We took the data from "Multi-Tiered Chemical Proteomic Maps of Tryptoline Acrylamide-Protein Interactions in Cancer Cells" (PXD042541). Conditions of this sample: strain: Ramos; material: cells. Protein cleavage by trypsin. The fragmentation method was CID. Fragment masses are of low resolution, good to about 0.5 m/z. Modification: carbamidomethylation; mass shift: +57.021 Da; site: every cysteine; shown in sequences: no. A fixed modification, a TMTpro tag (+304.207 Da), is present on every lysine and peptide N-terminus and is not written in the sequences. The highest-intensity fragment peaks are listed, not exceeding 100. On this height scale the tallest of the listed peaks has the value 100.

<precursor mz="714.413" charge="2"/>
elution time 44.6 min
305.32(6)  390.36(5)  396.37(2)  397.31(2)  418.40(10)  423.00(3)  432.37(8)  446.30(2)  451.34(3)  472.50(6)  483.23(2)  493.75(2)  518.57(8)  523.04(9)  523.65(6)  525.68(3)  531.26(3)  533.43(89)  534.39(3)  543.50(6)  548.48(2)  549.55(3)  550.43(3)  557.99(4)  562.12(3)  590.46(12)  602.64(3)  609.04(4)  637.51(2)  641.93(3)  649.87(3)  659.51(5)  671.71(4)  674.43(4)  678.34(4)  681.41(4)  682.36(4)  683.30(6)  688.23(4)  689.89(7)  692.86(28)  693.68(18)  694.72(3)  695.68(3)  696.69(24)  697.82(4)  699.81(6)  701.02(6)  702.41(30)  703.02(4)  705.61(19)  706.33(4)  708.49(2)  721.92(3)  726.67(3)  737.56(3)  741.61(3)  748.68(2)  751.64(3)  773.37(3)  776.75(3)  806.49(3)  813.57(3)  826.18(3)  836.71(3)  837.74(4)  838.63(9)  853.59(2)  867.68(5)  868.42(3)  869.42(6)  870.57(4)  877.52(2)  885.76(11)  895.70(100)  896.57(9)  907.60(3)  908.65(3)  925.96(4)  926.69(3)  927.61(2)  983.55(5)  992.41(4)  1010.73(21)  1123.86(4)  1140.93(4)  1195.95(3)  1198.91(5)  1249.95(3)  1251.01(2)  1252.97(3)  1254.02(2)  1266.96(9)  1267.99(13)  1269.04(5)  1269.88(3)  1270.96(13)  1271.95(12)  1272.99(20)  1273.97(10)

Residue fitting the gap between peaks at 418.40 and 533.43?
The separation is 115.03, consistent with aspartate (D) at residue mass 115.03.

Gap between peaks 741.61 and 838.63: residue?
The match is proline (P): gap 97.02, residue mass 97.05.

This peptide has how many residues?
It has 11 residues.

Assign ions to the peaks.
543.50: y5, 741.61: y7, 838.63: y8, 895.70: y9, 1010.73: y10, 418.40: b1, 533.43: b2, 590.46: b3, 885.76: b6, 867.68: b6-H2O, 390.36: a1, 659.51: a4, 705.61: prec-H2O^2, 534.39: b2 13C, 896.57: y9 13C

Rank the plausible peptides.
IDGPPTPASLR (secure)

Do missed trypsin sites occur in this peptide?
Zero.